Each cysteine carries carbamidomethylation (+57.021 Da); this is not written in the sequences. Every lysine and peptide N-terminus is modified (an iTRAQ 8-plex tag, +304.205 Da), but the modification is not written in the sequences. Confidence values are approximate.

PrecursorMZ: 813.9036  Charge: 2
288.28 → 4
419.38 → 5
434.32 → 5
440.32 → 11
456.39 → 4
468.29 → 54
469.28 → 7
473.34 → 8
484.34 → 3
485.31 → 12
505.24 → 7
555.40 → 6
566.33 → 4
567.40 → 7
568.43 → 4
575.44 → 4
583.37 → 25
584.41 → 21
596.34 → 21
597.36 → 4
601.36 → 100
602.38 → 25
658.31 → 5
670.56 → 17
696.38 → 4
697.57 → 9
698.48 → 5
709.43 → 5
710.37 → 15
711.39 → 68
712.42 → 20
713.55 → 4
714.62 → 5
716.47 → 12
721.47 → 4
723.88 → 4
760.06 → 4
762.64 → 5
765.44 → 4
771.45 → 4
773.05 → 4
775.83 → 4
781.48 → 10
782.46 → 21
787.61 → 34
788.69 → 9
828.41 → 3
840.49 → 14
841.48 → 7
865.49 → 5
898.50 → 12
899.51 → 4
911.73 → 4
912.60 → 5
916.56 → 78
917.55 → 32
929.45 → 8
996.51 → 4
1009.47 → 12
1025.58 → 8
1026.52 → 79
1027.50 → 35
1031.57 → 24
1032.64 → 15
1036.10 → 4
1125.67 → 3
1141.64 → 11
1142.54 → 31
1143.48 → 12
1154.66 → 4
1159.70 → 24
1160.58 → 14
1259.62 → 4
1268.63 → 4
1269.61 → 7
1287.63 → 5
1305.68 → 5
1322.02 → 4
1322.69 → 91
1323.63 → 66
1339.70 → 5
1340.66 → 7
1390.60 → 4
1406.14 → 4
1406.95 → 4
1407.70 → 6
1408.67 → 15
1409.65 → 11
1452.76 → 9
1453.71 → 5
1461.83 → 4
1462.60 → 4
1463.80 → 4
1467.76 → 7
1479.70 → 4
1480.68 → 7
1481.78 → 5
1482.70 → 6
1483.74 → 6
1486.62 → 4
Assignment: YQDEADQNALR
Confidence: 99%
PTMs: only the fixed ones; Chemical formula: C61[13C]7H107N20[15N]O25; Error: -1.6 ppm; Bonds covered: 10 of 10; Measured neutral mass: 1625.793 Da
Marked peaks: 288.28 y2; 473.34 y4; 601.36 y5; 716.47 y6; 787.61 y7; 916.56 y8; 1031.57 y9; 1159.70 y10; 468.29 b1; 596.34 b2; 711.39 b3; 840.49 b4; 1026.52 b6; 1154.66 b7; 1268.63 b8; 1339.70 b9; 1452.76 b10; 456.39 y4-NH3; 583.37 y5-H2O; 898.50 y8-H2O; 1141.64 y10-H2O; 1142.54 y10-NH3; 1009.47 b6-NH3; 1322.69 b9-NH3; 440.32 a1; 469.28 b1 iso1; 597.36 b2 iso1; 602.38 y5 iso1; 712.42 b3 iso1; 788.69 y7 iso1; 841.48 b4 iso1; 917.55 y8 iso1; 1027.50 b6 iso1; 1032.64 y9 iso1; 1143.48 y10-NH3 iso1; 1160.58 y10 iso1; 1323.63 b9-NH3 iso1; 1453.71 b10 iso1

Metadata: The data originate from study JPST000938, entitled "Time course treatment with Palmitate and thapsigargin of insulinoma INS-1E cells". The sample analysed here came from Rattus rattus. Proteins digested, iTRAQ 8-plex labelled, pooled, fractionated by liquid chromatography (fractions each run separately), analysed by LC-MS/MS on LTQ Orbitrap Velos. Sample conditions: material: INS-1E insulinoma cells; strain: INS-1E. The digest was prepared with trypsin. Acquisition details: instrument LTQ Orbitrap Velos, fragmentation CID. Fragments were measured at unit resolution, so match them within 0.5 m/z.